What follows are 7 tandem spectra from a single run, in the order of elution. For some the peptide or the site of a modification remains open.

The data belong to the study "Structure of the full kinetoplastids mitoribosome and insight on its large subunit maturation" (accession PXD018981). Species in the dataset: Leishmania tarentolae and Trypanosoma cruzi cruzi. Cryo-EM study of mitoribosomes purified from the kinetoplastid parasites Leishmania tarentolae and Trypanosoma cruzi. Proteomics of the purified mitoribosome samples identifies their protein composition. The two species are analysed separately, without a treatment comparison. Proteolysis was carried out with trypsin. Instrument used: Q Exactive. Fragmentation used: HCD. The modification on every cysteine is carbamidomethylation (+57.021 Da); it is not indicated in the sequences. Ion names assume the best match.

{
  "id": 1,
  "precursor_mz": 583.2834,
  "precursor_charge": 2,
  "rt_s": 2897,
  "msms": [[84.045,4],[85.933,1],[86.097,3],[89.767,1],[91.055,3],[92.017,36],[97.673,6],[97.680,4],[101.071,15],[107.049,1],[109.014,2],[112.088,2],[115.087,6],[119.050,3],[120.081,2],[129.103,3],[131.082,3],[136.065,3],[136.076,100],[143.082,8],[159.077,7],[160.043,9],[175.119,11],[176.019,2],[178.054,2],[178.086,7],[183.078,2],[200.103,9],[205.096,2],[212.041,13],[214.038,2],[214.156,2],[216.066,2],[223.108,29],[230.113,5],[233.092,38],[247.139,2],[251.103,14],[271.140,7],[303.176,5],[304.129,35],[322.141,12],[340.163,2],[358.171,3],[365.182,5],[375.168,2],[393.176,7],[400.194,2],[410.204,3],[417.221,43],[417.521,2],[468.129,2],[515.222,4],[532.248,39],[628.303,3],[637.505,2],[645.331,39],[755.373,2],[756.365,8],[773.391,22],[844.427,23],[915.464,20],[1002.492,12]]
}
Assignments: y1 +R 175.12, y2 +Q 303.18, y3 +N 417.22, y4 +N(+0.98) 532.25, y5 +L 645.33, y6 +Q 773.39, y7 +A 844.43, y8 +A 915.46, y9 +S 1002.49, b2 +YS 251.10, b3 +A 322.14, b4 +A 393.18, y3-NH3 400.19, y4-NH3 515.22, y5-NH3 628.30, y6-NH3 756.37, b2-H2O 233.09, b3-H2O 304.13, b4-H2O 375.17, a2 223.11, a4 365.18, int AA-CO 115.09, int SA-CO 131.08, int AA 143.08, int SA 159.08, int AQ 200.10, int SAA 230.11, int AAQ 271.14, int SAAQ 358.17, imm Q-NH3 84.05, imm L/I 86.10, imm Q 101.07, imm R-NH3 112.09, imm Y 136.08
Peptide call: YSAAQLN(+0.98)NQR (confident, 98%)
Modifications: deamidation on N7
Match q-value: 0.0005
Neutral mass: 1164.552 Da

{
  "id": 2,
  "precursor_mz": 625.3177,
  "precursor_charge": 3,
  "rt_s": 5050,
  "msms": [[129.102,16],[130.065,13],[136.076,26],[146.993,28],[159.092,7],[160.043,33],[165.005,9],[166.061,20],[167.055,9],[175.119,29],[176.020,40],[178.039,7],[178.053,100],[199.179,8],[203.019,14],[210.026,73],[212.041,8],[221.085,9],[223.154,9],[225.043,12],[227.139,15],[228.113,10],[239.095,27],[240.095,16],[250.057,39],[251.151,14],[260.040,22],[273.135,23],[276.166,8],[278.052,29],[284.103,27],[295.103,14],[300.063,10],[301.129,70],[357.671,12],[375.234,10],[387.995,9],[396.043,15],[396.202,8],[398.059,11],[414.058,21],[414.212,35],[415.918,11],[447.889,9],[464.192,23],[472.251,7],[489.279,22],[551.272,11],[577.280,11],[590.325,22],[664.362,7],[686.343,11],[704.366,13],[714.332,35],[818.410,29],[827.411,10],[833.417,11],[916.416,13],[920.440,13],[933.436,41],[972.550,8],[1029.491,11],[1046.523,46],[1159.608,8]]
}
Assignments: y1 +R 175.12, y2 +T 276.17, y3 +V 375.23, y4 +N 489.28, y5 +T 590.33, y6 +N 704.37, y7 +N 818.41, y8 +D 933.44, y9 +L 1046.52, y10 +I 1159.61, b2 +YH 301.13, b3 +Y 464.19, b4 +I 577.28, b5 +H 714.33, b5²⁺ 357.67, b6 +I 827.41, b6²⁺ 414.21, y4-NH3 472.25, y8-NH3 916.42, y9-NH3 1029.49, a2 273.14, a5 686.34, int HYIH 551.27, imm Y 136.08
Peptide call: YHYIHILDNNTNVTR isolated at M+1 (confident, 99%)
Modifications: none
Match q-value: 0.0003
Neutral mass: 1872.931 Da (M+1 peak)

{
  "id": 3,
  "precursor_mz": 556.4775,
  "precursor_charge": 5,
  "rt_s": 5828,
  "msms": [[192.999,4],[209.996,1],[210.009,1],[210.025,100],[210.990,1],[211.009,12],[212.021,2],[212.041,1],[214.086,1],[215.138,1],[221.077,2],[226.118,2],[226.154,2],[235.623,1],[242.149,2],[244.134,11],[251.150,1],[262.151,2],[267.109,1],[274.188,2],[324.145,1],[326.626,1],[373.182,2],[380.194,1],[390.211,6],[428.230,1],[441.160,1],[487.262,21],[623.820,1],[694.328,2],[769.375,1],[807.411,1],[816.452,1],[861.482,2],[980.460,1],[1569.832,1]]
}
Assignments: y2 +SR 262.15, y3 +Q 390.21, y4 +P 487.26, y4²⁺ 244.13, b3 +GAL 242.15, b4 +W 428.23, b6 +HE 694.33, b7 +I 807.41, y3-NH3 373.18, y4-NH3²⁺ 235.62, int HEI 380.19
Peptide call: GALWHEIPKQFHTHTYADGTPQSR isolated at M+1 (fairly confident, 90%)
Modifications: none
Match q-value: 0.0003
Neutral mass: 2777.351 Da (M+1 peak)

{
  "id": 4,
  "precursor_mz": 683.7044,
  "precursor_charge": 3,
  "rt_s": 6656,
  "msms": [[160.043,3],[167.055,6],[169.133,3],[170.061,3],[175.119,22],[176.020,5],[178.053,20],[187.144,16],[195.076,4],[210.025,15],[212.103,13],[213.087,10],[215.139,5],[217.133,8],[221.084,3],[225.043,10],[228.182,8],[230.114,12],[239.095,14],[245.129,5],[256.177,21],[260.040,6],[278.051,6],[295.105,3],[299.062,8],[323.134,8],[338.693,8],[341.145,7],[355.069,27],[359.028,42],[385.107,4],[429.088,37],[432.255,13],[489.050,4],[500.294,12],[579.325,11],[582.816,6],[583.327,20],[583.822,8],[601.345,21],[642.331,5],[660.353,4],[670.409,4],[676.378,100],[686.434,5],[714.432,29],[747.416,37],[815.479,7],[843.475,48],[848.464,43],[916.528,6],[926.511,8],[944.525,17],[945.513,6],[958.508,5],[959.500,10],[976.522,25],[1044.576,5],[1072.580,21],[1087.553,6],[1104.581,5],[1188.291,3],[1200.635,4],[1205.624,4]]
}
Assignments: y1 +R 175.12, y4 +SAV 432.26, y5 +F 579.33, y6 +P 676.38, y6²⁺ 338.69, y7 +A 747.42, y8 +T 848.46, y9 +Q 976.52, y10 +Q 1104.58, y11 +T 1205.62, b2 +RV 256.18, b4 +PF 500.29, b5 +T 601.35, b6 +L 714.43, b7 +E 843.48, b8 +T 944.53, b9 +Q 1072.58, b10 +Q 1200.64, y9-H2O 958.51, y9-NH3 959.50, y10-NH3 1087.55, b8-H2O 926.51, a2 228.18, a6 686.43, a7 815.48, a8 916.53, int TL-CO 187.14, int TQ-H2O 212.10, int TL 215.14, int PF-CO 217.13, int TQ 230.11, int PF 245.13
Peptide call: RVPFTLETQQTAPFSAVR isolated at M+1 (confident, 99%)
Modifications: none
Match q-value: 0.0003
Neutral mass: 2048.091 Da (M+1 peak)

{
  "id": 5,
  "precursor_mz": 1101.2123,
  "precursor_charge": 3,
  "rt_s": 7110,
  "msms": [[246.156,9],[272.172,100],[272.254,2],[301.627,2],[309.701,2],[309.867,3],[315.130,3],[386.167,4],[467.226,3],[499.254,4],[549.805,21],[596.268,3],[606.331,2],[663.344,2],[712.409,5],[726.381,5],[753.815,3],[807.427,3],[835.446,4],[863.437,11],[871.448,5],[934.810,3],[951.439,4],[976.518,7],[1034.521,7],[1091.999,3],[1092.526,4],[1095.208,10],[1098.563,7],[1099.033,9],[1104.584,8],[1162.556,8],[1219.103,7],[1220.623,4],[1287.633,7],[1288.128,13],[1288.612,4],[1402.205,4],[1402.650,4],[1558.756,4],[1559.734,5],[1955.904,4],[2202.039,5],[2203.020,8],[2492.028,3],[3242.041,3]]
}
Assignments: y6 712.41, y9²⁺ +TRE 549.81, y15²⁺ 871.45, y20²⁺ 1162.56, y21²⁺ +L 1219.10, y22²⁺ +H 1287.63, b4 315.13, b5 +A 386.17, b6 +L 499.25, b8 +NL 726.38, b9 +H 863.44, b10 +L 976.52, b11 +Q 1104.58, b15 1558.76, b21 2202.04, b7-NH3 596.27, b21-H2O²⁺ 1092.53, a9 835.45, y22²⁺+i 1288.13
Peptide call: AEGGALNLHLQHAMDELNTADTREHILSSR isolated at M+2 (fairly confident, 90%)
Modifications: none
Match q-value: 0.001
Neutral mass: 3300.615 Da (M+2 peak)

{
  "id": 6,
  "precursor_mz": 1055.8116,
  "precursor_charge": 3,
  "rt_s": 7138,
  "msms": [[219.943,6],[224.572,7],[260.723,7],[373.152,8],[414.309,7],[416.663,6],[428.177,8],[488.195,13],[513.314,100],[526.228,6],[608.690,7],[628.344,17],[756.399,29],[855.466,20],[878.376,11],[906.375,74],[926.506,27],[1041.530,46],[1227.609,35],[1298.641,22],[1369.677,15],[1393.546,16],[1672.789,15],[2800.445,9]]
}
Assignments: y4 513.31, y5 +D 628.34, y6 +Q 756.40, y7 +V 855.47, y8 +A 926.51, y9 +D 1041.53, y10 +W 1227.61, y11 +A 1298.64, y12 +A 1369.68, y15 +SSE 1672.79, b9 906.38, a9 878.38, int AWD 373.15, int PSTSD 488.20
Peptide call: DRSNASGSMPSTSDVSSEAAWDAVQDPQLR isolated at M+1 (fairly confident, 90%)
Modifications: none
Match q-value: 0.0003
Neutral mass: 3164.413 Da (M+1 peak)

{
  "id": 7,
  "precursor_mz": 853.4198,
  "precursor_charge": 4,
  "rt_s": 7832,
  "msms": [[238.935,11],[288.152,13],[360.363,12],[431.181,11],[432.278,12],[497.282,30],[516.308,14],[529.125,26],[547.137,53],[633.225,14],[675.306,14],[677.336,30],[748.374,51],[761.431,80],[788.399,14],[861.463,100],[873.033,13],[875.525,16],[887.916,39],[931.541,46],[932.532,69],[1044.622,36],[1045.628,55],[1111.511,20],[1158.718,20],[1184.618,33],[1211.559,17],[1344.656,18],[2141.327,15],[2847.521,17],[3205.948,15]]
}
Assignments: y4 497.28, y11 1344.66, y15²⁺ 887.92, b6 677.34, b7 +A 748.37, b8 +L 861.46, int AMMP 431.18
Peptide call: QRYSAAALKEALAMMPEGFETCDVSRPPQR isolated at M+1 (tentative, 60%)
Neutral mass: 3409.650 Da (M+1 peak)